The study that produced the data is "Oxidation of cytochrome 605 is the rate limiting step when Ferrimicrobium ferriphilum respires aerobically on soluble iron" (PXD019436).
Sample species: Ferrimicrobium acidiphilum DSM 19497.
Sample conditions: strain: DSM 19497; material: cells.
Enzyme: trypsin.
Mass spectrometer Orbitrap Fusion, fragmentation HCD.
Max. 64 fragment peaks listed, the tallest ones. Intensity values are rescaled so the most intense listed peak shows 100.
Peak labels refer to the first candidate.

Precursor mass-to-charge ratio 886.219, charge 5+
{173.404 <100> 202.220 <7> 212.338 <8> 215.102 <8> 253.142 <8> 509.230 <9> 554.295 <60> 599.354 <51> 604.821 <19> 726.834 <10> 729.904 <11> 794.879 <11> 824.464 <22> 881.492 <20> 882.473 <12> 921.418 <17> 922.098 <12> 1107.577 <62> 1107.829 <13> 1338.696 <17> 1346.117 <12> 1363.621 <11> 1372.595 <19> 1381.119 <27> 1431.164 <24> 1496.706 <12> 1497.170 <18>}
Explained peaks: 599.354 y(5), 824.464 y(7) +PQ, 881.492 y(8) +G, 1107.577 y(10) +PE, 554.295 y(10)++, 604.821 y(11)++ +T, 215.102 b(2) +VD, 1381.119 b(25)++, 1372.595 b(25)-NH3++
Ranked matches:
* VDVGWSEAPEAHHWELFLQDNDGGAVMVETPEGPQPVEVR 0.60
* other 0.40
Neutral mass: 4426.059 Da